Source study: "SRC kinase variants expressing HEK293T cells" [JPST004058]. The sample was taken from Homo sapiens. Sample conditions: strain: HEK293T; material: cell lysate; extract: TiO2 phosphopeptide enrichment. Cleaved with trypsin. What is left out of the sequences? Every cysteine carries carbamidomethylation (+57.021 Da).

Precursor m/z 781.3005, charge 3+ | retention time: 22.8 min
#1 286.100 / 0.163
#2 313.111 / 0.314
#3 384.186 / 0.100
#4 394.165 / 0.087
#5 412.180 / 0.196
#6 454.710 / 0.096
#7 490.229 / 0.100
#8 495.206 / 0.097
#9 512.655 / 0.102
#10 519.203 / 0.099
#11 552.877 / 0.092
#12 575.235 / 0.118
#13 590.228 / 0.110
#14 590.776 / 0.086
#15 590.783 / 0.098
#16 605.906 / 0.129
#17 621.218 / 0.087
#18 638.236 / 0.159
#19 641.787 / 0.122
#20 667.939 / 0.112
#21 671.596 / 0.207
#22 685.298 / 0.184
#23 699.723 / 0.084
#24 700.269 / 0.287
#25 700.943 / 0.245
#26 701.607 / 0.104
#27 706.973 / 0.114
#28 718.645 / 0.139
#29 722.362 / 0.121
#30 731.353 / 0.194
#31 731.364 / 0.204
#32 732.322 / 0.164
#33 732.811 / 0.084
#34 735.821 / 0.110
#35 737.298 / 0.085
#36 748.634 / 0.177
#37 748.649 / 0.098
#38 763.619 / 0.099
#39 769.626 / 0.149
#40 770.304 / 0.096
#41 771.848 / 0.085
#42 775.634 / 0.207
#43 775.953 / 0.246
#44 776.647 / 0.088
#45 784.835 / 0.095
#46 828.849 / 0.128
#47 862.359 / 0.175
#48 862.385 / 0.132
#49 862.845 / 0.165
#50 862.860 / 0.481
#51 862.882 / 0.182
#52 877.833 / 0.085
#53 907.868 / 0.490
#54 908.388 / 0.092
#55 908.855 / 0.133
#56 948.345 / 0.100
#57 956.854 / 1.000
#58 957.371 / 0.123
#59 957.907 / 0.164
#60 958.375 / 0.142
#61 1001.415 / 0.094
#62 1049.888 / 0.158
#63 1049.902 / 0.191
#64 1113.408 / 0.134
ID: ENSVCS(+79.97)DTSESSAAEFDDRR, probability 0.85
Molecular formula: C87H137N28O44PS; Intensity explained: 36%; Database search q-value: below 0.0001; From protein: Unconventional prefoldin RPB5 interactor 1 (URI1, O94763); Species: Homo sapiens; Observed mass: 2340.880 Da; Residues the ladder does not order: E1-N2, S3-V4, S6-D7, E10-S12, A14-R20
Fragment matches: 454.710 (y7(2+)), 490.229 (y8(2+)), 641.787 (y11(2+)), 685.298 (y12(2+)), 735.821 (y13(2+)), 956.854 (y16(2+)), 1049.902 (y18(2+)), 700.269 (y18(3+)), 590.228 (b5), 784.835 (y14-NH3(2+)), 907.868 (y16-H3PO4(2+)), 948.345 (y16-NH3(2+)), 313.111 (b3-H2O), 412.180 (b4-H2O), 748.649 (parent-H3PO4(3+)), 775.634 (parent-NH3(3+))